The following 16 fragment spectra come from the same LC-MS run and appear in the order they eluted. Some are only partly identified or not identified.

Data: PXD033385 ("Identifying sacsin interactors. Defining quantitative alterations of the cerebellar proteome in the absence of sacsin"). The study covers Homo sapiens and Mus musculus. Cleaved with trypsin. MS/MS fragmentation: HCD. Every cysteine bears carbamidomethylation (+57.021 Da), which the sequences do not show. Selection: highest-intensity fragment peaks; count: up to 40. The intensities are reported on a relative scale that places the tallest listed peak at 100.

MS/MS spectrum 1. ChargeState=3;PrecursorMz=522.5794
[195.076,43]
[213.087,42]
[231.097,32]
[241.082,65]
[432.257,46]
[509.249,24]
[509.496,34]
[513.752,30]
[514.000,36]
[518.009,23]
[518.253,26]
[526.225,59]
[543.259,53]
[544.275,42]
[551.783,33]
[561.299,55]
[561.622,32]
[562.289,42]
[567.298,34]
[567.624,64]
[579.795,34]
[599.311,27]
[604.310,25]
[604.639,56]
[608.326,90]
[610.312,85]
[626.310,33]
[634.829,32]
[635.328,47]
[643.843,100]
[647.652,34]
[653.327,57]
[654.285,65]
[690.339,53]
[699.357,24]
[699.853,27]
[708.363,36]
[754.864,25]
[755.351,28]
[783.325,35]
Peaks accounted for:
mz,ion
432.257,y3
561.299,y4
690.339,y5
562.289,y8^2+
544.275,y4-NH3
Putative peptide: QNEAYNREEERK
Reliability: probable
Chemical formula: C63H100N22O25
Matched intensity: 14%
Organism: Mus musculus

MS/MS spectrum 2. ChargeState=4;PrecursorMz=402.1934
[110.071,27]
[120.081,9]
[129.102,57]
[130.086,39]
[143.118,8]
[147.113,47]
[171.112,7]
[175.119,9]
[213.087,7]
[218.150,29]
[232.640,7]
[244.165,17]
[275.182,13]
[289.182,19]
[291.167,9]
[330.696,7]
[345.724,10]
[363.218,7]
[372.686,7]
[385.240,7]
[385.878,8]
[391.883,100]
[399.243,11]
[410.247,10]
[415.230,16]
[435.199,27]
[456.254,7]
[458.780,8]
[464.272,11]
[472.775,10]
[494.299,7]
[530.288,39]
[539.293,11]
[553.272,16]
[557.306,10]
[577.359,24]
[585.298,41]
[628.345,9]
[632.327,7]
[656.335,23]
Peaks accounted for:
mz,ion
147.113,y1
291.167,y3
372.686,b7^2+
129.102,y1-H2O
130.086,y1-NH3
Putative peptide: TRGDKGEIPDDMGSK
Reliability: possible

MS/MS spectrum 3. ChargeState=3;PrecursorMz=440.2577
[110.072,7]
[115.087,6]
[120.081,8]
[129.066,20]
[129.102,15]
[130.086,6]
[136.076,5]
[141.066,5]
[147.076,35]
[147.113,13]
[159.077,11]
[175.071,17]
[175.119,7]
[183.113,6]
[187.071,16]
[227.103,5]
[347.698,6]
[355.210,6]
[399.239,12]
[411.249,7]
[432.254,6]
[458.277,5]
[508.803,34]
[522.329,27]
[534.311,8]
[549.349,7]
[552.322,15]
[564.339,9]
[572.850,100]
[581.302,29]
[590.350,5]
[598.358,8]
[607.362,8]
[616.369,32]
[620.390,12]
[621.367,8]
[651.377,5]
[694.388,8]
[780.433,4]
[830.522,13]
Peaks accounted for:
mz,ion
147.113,y1
549.349,y4
620.390,y5
830.522,y7
522.329,y9^2+
572.850,y10^2+
616.369,y11^2+
411.249,y11^3+
175.071,b2
129.102,y1-H2O
130.086,y1-NH3
564.339,y10-NH3^2+
607.362,y11-H2O^2+
147.076,a2
141.066,int. TG-H2O
159.077,int. TG
120.081,immonium F
Putative peptide: SSTGRPIAFVRK
Reliability: confident
Chemical formula: C58H99N19O16
Matched intensity: 59%
Organism: Mus musculus

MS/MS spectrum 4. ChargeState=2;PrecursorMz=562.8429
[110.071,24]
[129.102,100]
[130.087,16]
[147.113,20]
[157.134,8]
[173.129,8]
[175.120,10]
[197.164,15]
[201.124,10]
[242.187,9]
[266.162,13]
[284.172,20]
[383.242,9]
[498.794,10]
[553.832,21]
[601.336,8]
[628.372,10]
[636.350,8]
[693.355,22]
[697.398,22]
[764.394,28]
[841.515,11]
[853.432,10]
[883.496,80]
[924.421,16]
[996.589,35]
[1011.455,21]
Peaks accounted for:
mz,ion
147.113,y1
284.172,y2
383.242,y3
697.398,y6
883.496,y8
996.589,y9
498.794,y9^2+
242.187,b2
841.515,b8
129.102,y1-H2O
130.087,y1-NH3
266.162,y2-H2O
553.832,precursor-H2O^2+
173.129,int. LS-CO
201.124,int. LS
110.071,immonium H
Putative peptide: KLSVSQVVHK
Reliability: confident
Chemical formula: C50H89N15O14
Matched intensity: 72%
Organism: Mus musculus

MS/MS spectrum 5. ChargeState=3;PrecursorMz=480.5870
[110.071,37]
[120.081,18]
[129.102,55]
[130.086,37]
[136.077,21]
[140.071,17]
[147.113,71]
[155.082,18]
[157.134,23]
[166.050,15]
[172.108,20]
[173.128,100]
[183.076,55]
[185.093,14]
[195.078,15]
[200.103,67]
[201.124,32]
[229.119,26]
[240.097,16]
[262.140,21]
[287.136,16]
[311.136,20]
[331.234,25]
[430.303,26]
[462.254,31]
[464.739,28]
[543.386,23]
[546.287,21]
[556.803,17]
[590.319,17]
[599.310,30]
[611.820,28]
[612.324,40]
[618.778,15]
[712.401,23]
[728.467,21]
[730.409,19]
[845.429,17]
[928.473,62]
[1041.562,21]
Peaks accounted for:
mz,ion
147.113,y1
262.140,y2
462.254,y4
712.401,y6
928.473,y8
464.739,y8^2+
1041.562,y9
556.803,y10^2+
200.103,b2
599.310,b6
129.102,y1-H2O
130.086,y1-NH3
611.820,y11-H2O^2+
612.324,y11-NH3^2+
183.076,b2-NH3
311.136,b3-NH3
172.108,a2
173.128,int. LS-CO
201.124,int. LS
110.071,immonium H
Putative peptide: AQQALSELHTVDK
Reliability: confident
Chemical formula: C61H102N18O22
Matched intensity: 68%
Organism: Mus musculus

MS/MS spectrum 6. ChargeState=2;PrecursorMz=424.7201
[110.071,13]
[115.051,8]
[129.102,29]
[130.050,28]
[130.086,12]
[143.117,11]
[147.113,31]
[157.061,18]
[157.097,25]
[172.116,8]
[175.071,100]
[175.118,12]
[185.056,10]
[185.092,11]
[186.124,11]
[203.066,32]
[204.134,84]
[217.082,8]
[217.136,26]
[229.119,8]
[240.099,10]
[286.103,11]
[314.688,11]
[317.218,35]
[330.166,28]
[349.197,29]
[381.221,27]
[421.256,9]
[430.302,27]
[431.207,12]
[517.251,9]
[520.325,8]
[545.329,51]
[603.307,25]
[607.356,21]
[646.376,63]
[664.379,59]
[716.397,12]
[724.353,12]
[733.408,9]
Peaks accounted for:
mz,ion
147.113,y1
204.134,y2
317.218,y3
430.302,y4
545.329,y5
646.376,y6
733.408,y7
203.066,b2
129.102,y1-H2O
130.086,y1-NH3
186.124,y2-H2O
314.688,y6-H2O^2+
185.056,b2-H2O
286.103,b3-H2O
175.071,a2
217.082,int. TD
229.119,int. DL
330.166,int. TDL
Putative peptide: DSTDLLGK
Reliability: confident
Chemical formula: C35H61N9O15
Matched intensity: 59%
Organism: Mus musculus

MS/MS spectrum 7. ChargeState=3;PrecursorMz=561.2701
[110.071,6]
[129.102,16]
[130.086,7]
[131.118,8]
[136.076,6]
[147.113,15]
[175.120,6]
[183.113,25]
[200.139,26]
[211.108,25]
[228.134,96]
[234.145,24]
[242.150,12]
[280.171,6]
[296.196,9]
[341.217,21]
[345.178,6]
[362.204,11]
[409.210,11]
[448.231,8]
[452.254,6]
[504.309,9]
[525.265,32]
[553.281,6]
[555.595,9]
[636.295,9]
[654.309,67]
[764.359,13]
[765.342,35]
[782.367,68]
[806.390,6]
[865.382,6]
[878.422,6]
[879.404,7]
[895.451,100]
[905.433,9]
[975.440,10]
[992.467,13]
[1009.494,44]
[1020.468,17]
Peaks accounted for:
mz,ion
175.120,y1
280.171,y4^2+
409.210,y6^2+
865.382,b7
555.595,precursor-NH3^3+
Putative peptide: RVSFEMDEEERVR
Reliability: probable
Chemical formula: C69H112N22O25S
Matched intensity: 5%
Organism: Mus musculus

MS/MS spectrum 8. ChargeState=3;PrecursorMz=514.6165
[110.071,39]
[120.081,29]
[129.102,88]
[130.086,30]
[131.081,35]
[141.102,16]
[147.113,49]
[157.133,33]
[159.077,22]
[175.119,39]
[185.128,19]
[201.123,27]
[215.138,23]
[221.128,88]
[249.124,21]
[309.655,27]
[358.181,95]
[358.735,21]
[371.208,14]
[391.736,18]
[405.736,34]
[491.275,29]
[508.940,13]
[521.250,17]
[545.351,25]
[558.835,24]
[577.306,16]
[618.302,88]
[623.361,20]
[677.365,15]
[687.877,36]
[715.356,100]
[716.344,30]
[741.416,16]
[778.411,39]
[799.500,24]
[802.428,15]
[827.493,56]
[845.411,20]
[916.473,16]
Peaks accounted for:
mz,ion
175.119,y1
521.250,y5
618.302,y6
309.655,y6^2+
715.356,y7
358.181,y7^2+
545.351,b4
827.493,b7
405.736,b7-NH3^2+
508.940,precursor-NH3^3+
120.081,immonium F
Putative peptide: RFKLPGQPPASMGR
Reliability: probable
Chemical formula: C68H112N22O17S
Matched intensity: 38%
Organism: Mus musculus

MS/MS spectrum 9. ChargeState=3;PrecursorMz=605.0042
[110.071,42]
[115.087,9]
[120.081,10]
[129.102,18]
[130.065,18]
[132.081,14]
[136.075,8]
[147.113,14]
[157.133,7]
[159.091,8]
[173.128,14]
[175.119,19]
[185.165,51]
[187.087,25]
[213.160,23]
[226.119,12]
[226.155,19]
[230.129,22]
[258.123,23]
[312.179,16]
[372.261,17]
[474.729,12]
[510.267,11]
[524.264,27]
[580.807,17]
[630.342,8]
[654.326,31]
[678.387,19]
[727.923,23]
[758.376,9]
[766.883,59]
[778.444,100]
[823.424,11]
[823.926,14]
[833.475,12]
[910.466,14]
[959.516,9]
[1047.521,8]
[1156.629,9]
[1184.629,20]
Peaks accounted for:
mz,ion
147.113,y1
372.261,y3
678.387,y11^2+
727.923,y12^2+
778.444,y13^2+
258.123,b2
129.102,y1-H2O
230.129,a2
159.091,immonium W
Putative peptide: AWTVEQLRSEQLPKK
Reliability: probable
Chemical formula: C81H133N23O24
Matched intensity: 31%

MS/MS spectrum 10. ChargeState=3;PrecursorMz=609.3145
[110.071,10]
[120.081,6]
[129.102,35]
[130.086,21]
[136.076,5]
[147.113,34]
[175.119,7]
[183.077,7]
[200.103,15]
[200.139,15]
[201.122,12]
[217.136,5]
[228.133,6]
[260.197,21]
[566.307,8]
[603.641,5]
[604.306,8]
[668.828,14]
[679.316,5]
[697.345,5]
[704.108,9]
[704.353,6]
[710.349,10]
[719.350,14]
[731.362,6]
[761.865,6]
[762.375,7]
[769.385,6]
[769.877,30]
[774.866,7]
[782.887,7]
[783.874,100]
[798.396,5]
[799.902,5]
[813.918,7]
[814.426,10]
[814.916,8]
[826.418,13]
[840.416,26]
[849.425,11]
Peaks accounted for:
mz,ion
147.113,y1
260.197,y2
201.122,b3^2+
604.306,b9^2+
668.828,b10^2+
719.350,b11^2+
783.874,b12^2+
840.416,b13^2+
129.102,y1-H2O
130.086,y1-NH3
704.353,y11-H2O^2+
782.887,y12-NH3^2+
710.349,b11-H2O^2+
774.866,b12-H2O^2+
217.136,a2
603.641,precursor-NH3^3+
136.076,immonium Y
Putative peptide: MIREYRQMVETELK
Reliability: confident
Chemical formula: C78H132N22O24S2
Matched intensity: 61%

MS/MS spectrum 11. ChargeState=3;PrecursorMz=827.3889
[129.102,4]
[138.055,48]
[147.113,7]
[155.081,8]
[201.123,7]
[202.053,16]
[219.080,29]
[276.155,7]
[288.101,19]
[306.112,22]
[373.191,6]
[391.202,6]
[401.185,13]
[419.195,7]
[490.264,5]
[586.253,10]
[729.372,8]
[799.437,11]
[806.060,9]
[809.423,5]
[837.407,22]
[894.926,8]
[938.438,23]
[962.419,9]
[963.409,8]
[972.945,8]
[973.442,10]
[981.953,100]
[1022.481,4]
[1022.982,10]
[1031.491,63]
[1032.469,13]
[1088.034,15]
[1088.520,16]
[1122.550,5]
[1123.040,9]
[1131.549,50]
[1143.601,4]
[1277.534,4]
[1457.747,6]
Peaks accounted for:
mz,ion
147.113,y1
276.155,y2
1143.601,y9
1457.747,y12
729.372,y12^2+
837.407,y14^2+
894.926,y15^2+
938.438,y16^2+
981.953,y17^2+
1031.491,y18^2+
1088.034,y19^2+
1131.549,y20^2+
219.080,b2
306.112,b3
419.195,b4
129.102,y1-H2O
972.945,y17-H2O^2+
1022.481,y18-H2O^2+
1022.982,y18-NH3^2+
1122.550,y20-H2O^2+
1123.040,y20-NH3^2+
155.081,b2-CH4SO
288.101,b3-H2O
401.185,b4-H2O
973.442,b18-H2O^2+
391.202,a4
806.060,precursor-CH4SO^3+
201.123,int. SL
Putative peptide: AM(+15.99)SLVSSDSEGEQNELRNLQEK
Reliability: confident
Chemical formula: C99H166N30O42S
Matched intensity: 76%

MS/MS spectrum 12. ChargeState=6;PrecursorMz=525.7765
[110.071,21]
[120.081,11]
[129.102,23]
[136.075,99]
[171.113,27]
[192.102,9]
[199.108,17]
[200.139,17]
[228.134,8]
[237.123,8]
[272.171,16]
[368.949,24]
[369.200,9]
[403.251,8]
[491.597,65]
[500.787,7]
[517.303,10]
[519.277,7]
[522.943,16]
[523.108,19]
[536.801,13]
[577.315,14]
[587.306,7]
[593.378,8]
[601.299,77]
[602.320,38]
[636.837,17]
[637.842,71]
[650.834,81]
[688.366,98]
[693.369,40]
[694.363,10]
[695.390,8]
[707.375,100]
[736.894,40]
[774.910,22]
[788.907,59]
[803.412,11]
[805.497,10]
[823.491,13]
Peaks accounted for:
mz,ion
272.171,y2
577.315,y5
803.412,y7
536.801,y9^2+
602.320,y10^2+
637.842,y11^2+
688.366,y12^2+
736.894,y13^2+
491.597,y13^3+
693.369,y18^3+
601.299,b11^2+
650.834,b12^2+
707.375,b13^2+
788.907,b14^2+
522.943,precursor-NH3^6+
171.113,int. TP-CO
199.108,int. TP
110.071,immonium H
136.075,immonium Y
523.108,precursor-NH3^6+ isotope
Putative peptide: GADRSTSQRIEVLYTPTAMIRPEPAHPR
Reliability: probable
Chemical formula: C135H221N43O42S
Matched intensity: 80%
Organism: Mus musculus

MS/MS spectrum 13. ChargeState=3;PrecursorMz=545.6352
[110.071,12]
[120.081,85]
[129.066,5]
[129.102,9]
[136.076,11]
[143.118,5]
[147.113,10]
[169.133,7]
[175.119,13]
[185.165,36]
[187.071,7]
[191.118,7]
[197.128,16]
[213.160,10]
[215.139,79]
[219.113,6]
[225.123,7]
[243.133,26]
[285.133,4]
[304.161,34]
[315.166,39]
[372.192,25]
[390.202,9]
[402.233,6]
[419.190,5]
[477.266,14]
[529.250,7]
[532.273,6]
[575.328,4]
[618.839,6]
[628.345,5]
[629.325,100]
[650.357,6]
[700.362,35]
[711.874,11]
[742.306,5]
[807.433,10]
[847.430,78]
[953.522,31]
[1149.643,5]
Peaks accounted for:
mz,ion
147.113,y1
953.522,y8
477.266,y8^2+
1149.643,y10
575.328,y10^2+
618.839,y11^2+
711.874,y13^2+
213.160,b2
129.102,y1-H2O
185.165,a2
110.071,immonium H
Putative peptide: VLGESPVPHTMLNLK
Reliability: probable
Chemical formula: C73H123N19O21S
Matched intensity: 19%

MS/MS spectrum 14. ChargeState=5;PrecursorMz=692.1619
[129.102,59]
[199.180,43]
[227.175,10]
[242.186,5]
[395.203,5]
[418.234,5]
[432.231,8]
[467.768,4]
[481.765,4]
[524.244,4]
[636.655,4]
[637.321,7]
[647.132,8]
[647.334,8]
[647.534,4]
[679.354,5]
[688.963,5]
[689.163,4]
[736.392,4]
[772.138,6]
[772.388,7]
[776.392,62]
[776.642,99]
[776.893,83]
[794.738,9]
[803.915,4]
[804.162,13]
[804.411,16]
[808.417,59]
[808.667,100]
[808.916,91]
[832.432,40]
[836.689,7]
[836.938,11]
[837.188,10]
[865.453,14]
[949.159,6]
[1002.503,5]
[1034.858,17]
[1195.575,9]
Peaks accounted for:
mz,ion
395.203,y3
524.244,y4
637.321,y5
736.392,y6
865.453,y7
1195.575,y10
794.738,y20^3+
832.432,y21^3+
949.159,y24^3+
1002.503,y25^3+
1034.858,y26^3+
227.175,b2
432.231,b7^2+
481.765,b8^2+
199.180,a2
Putative peptide: IIKPCNHVLSLSFPIRRDDGSWEVIEGYR
Reliability: probable
Chemical formula: C155H242N44O44S
Matched intensity: 22%

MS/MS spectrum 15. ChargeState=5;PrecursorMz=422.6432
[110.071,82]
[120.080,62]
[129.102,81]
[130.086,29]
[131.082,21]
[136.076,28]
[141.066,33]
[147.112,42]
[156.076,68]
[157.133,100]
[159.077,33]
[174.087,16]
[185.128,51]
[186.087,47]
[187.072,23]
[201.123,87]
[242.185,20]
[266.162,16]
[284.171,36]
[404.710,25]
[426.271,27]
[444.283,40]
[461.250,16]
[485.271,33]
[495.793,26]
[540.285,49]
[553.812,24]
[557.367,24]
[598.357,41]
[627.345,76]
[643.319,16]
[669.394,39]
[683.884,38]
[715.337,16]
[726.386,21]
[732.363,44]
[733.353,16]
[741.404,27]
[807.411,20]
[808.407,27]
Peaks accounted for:
mz,ion
147.112,y1
284.171,y2
643.319,y5
553.812,y9^2+
627.345,y10^2+
683.884,y11^2+
741.404,y12^2+
242.185,b2
444.283,b4
557.367,b5
129.102,y1-H2O
130.086,y1-NH3
266.162,y2-H2O
426.271,b4-H2O
110.071,immonium H
120.080,immonium F
Putative peptide: KLTTLADLFRPPIDLMHK
Reliability: confident
Chemical formula: C97H161N25O25S
Matched intensity: 42%

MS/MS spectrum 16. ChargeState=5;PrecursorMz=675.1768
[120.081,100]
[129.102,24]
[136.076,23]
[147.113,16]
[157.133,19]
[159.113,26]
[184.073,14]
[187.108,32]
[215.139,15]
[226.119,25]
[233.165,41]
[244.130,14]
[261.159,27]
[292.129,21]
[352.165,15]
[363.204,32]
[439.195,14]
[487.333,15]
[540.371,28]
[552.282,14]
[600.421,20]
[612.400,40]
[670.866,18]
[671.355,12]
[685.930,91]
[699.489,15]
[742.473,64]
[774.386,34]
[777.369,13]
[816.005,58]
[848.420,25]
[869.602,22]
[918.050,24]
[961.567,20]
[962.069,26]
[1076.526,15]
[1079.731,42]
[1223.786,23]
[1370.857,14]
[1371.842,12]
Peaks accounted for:
mz,ion
670.866,y11^2+
848.420,b7-NH3
157.133,a2
120.081,immonium F
136.076,immonium Y
Putative peptide: AIQFYLEFKPLLLNDLLM(+15.99)VLSPRLDHTR
Reliability: possible